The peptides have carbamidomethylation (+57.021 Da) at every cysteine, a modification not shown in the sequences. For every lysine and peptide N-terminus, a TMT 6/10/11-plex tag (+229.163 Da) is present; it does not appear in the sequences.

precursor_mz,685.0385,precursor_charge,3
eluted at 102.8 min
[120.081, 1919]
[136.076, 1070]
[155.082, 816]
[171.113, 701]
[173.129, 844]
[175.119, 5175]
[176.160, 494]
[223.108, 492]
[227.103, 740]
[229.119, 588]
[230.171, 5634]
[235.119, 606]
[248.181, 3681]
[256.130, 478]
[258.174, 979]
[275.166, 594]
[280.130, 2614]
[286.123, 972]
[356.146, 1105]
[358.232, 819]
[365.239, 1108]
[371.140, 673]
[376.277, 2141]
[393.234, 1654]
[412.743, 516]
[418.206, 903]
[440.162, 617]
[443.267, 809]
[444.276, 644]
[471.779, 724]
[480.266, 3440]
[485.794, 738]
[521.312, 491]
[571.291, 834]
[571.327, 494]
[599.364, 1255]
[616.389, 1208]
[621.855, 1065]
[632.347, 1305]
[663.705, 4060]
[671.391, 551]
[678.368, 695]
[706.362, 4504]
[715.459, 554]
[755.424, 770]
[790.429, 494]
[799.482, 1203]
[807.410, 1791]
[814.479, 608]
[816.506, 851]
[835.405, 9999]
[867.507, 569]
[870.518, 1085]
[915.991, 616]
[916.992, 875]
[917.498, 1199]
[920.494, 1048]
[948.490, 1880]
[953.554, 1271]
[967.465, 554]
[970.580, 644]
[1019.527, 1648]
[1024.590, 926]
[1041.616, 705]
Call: YSPEEIAM[Oxidation]ATVTALRR (99%)
PTMs: oxidation on M8; Chemical formula: C86[13C]4H150N23[15N]O28S; Share of listed intensity explained: 62%; Cleavages seen: 12 of 15; Taxon: Mus musculus; Neutral mass: 2052.094 Da
Annotation:
[120.081, 1919] ?
[136.076, 1070] imm. Y
[155.082, 816] ?
[171.113, 701] ?
[173.129, 844] ?
[175.119, 5175] y1
[176.160, 494] ?
[223.108, 492] ?
[227.103, 740] int PE
[229.119, 588] ?
[230.171, 5634] whole tag
[235.119, 606] ?
[248.181, 3681] ?
[256.130, 478] ?
[258.174, 979] y4(2+)
[275.166, 594] ?
[280.130, 2614] ?
[286.123, 972] ?
[356.146, 1105] int PEE
[358.232, 819] y6(2+)
[365.239, 1108] a1
[371.140, 673] ?
[376.277, 2141] ?
[393.234, 1654] b1
[412.743, 516] ?
[418.206, 903] ?
[440.162, 617] ?
[443.267, 809] ?
[444.276, 644] y8(2+)
[471.779, 724] ?
[480.266, 3440] b2
[485.794, 738] ?
[521.312, 491] ?
[571.291, 834] ?
[571.327, 494] ?
[599.364, 1255] y5-NH3
[616.389, 1208] y5
[621.855, 1065] ?
[632.347, 1305] ?
[663.705, 4060] precursor-CH4SO(3+)
[671.391, 551] ?
[678.368, 695] a4
[706.362, 4504] b4
[715.459, 554] y6
[755.424, 770] ?
[790.429, 494] ?
[799.482, 1203] y7-NH3
[807.410, 1791] a5
[814.479, 608] ?
[816.506, 851] y7
[835.405, 9999] b5
[867.507, 569] ?
[870.518, 1085] y8-NH3
[915.991, 616] ?
[916.992, 875] ?
[917.498, 1199] ?
[920.494, 1048] a6
[948.490, 1880] b6
[953.554, 1271] ?
[967.465, 554] ?
[970.580, 644] y9-CH4SO
[1019.527, 1648] b7
[1024.590, 926] ?
[1041.616, 705] y10-CH4SO

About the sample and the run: This one is from Mus musculus. Conditions of this sample: material: spinal cord, Triton X-100 insoluble fraction; extract: 0.5% Triton X-100 insoluble fraction. Enzymatic digestion was performed using trypsin. The instrument was Orbitrap Fusion Lumos.